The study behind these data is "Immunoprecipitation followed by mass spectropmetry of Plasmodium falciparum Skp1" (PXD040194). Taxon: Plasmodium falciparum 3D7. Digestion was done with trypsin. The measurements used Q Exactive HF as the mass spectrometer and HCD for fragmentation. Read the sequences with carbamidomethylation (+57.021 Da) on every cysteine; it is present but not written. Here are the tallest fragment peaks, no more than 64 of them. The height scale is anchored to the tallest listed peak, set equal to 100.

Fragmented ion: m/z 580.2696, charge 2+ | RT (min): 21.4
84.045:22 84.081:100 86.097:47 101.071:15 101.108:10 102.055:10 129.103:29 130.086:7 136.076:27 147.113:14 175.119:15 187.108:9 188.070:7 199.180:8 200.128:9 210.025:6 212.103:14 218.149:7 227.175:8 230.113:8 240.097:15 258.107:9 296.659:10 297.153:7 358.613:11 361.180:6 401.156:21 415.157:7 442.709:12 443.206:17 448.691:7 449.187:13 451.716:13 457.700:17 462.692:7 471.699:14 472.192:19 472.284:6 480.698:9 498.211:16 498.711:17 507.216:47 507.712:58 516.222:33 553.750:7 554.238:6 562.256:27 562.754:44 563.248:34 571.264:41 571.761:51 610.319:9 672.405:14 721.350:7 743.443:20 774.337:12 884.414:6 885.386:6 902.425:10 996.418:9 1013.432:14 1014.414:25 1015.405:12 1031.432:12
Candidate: QEYEQLIAK with a calcium ion in place of two protons (+37.947 Da) (unlocalised) [very low]
Precursor neutral mass: 1158.525 Da
Ion assignments:
84.05 imm. E-H2O
84.08 imm. K-NH3
86.10 imm. L/I
101.07 a1
101.11 imm. K
102.06 imm. E
129.10 y1-H2O
130.09 y1-NH3
136.08 imm. Y
147.11 y1
218.15 y2
230.11 a2
240.10 b2-H2O
258.11 b2
361.18 y6-H2O 2+
442.71 y7-H2O 2+
443.21 y7-NH3 2+
451.72 y7 2+
571.26 prec-H2O 2+
571.76 prec-H2O 2+ iso1
721.35 y6-H2O
884.41 y7-H2O
902.43 y7